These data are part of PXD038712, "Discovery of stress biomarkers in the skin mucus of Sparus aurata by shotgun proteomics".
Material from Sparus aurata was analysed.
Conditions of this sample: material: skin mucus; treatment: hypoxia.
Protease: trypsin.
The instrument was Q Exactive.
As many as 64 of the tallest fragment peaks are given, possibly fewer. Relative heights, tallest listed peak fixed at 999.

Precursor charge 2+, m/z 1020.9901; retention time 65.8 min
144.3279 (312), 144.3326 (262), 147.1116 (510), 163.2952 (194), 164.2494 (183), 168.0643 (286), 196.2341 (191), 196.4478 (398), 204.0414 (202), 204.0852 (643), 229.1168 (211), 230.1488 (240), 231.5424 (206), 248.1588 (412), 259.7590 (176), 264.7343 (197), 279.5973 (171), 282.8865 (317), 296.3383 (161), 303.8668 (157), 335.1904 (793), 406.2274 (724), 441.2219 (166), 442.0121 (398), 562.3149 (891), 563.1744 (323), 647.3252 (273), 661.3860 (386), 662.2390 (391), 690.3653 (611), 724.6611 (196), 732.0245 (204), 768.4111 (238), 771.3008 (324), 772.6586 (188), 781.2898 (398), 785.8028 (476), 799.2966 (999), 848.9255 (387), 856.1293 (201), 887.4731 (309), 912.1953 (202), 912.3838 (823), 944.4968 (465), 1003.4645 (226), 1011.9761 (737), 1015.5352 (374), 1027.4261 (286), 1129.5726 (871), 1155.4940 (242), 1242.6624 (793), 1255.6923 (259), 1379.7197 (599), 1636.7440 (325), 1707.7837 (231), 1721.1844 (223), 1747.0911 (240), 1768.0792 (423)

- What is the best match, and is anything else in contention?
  {"ETDC[Carbamidomethyl]GVHINAGPEVGVASTK": "99%"}

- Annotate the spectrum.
  m/z 147.1116: y(1)
m/z 248.1588: y(2)
m/z 335.1904: y(3)
m/z 406.2274: y(4)
m/z 562.3149: y(6)
m/z 661.3860: y(7)
m/z 887.4731: y(9)
m/z 944.4968: y(10)
m/z 1015.5352: y(11)
m/z 1129.5726: y(12)
m/z 1242.6624: y(13)
m/z 1379.7197: y(14)
m/z 690.3653: y(14)(2+)
m/z 768.4111: y(16)(2+)
m/z 563.1744: b(5)
m/z 662.2390: b(6)
m/z 799.2966: b(7)
m/z 912.3838: b(8)
m/z 230.1488: y(2)-H2O
m/z 781.2898: b(7)-H2O
m/z 771.3008: a(7)
m/z 1011.9761: precursor-H2O(2+)
m/z 229.1168: int. EV

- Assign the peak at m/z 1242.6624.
  For m/z 1242.6624, the assignment is y(13): the last 13 residues (INAGPEVGVASTK), charge 1+.